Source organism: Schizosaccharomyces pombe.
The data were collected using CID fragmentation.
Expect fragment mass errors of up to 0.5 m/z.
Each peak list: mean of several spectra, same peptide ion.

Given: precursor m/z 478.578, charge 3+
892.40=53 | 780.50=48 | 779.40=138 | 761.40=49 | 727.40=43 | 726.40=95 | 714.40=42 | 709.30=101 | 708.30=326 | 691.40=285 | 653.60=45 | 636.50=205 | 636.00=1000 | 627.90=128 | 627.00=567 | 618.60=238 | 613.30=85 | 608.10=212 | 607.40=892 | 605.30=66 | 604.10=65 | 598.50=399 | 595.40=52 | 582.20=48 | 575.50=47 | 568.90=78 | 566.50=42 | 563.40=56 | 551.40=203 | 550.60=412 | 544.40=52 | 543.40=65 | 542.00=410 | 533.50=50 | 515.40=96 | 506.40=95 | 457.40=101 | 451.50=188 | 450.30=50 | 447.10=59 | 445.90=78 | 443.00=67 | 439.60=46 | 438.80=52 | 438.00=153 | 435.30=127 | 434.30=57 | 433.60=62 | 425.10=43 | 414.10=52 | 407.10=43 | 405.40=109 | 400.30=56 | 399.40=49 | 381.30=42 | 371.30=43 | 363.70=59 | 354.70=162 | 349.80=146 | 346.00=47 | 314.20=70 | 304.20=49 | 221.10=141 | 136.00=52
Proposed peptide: YGIAHLATGDM[+15.9949]LR [confident]
Calculated monoisotopic mass: 1432.7133 Da; Share of listed intensity explained: 63%; Bonds covered: 8 of 12; Protein: Adenylate kinase (adk1, P33075); Location: 27-39; Taxon: Schizosaccharomyces pombe; Stretches of unproven order: I3-A4, T8-G9, M11-R13
Ions assigned:
892.40=53 y8 | 780.50=48 y7 13C | 779.40=138 y7 | 761.40=49 n/a | 727.40=43 b7 13C | 726.40=95 b7 | 714.40=42 n/a | 709.30=101 y6 13C | 708.30=326 y6 | 691.40=285 y6-NH3 | 653.60=45 n/a | 636.50=205 n/a | 636.00=1000 y12^2 | 627.90=128 n/a | 627.00=567 y12-H2O^2 | 618.60=238 n/a | 613.30=85 n/a | 608.10=212 n/a | 607.40=892 y5 or y11^2 | 605.30=66 n/a | 604.10=65 n/a | 598.50=399 y11-H2O^2 | 595.40=52 n/a | 582.20=48 n/a | 575.50=47 n/a | 568.90=78 n/a | 566.50=42 n/a | 563.40=56 n/a | 551.40=203 n/a | 550.60=412 y10^2 or y4 | 544.40=52 n/a | 543.40=65 n/a | 542.00=410 y10-H2O^2 or b5 | 533.50=50 n/a | 515.40=96 y9^2 | 506.40=95 y9-H2O^2 | 457.40=101 n/a | 451.50=188 n/a | 450.30=50 n/a | 447.10=59 n/a | 445.90=78 n/a | 443.00=67 b9^2 | 439.60=46 n/a | 438.80=52 n/a | 438.00=153 y8-H2O^2 | 435.30=127 y3 | 434.30=57 n/a | 433.60=62 n/a | 425.10=43 n/a | 414.10=52 n/a | 407.10=43 n/a | 405.40=109 n/a | 400.30=56 n/a | 399.40=49 n/a | 381.30=42 n/a | 371.30=43 n/a | 363.70=59 b7^2 | 354.70=162 y6^2 or b7-H2O^2 | 349.80=146 n/a | 346.00=47 n/a | 314.20=70 n/a | 304.20=49 n/a | 221.10=141 b2 | 136.00=52 n/a